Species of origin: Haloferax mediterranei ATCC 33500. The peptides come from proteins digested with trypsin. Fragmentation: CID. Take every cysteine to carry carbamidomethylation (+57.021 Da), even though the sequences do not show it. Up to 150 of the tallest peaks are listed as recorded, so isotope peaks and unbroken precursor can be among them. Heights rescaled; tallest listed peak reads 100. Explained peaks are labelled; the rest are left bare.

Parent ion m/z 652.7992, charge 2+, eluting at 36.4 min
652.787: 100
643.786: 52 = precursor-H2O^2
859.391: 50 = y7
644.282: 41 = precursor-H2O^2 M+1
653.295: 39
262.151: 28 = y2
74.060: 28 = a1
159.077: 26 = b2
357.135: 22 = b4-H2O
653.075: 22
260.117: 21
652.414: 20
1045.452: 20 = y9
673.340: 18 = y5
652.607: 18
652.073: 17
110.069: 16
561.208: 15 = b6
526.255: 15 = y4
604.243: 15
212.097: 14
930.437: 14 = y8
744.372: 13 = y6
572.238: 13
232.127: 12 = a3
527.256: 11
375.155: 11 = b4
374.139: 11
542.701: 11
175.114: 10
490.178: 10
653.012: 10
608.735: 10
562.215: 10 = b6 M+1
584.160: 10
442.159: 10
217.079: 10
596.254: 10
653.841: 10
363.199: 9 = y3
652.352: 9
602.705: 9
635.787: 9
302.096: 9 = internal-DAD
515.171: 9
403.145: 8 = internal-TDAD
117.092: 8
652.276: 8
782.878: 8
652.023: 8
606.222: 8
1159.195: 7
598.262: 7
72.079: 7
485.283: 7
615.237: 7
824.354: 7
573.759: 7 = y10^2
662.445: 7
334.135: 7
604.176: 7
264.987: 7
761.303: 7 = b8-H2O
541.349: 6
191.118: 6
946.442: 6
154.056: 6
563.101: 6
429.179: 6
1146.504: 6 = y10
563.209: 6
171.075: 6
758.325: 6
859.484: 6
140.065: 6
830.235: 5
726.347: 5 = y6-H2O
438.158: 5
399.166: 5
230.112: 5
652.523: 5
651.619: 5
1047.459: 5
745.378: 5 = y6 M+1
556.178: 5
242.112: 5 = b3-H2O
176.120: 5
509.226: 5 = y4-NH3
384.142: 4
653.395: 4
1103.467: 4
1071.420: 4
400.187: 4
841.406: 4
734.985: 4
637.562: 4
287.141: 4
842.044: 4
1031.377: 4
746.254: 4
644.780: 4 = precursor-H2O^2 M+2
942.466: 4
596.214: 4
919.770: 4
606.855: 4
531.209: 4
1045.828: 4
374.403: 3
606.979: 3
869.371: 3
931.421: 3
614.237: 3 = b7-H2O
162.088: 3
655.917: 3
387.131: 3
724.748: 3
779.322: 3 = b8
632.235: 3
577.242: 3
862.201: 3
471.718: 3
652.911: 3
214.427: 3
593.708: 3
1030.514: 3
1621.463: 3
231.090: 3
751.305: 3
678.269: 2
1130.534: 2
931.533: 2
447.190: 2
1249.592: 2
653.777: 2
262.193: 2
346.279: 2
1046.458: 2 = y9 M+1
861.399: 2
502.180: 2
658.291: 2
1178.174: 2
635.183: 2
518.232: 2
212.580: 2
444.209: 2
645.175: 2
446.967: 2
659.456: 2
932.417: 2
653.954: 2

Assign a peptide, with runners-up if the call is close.
TGTDADAFYTSR
Est. probability: 90%

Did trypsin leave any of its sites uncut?
Missed cleavages: none.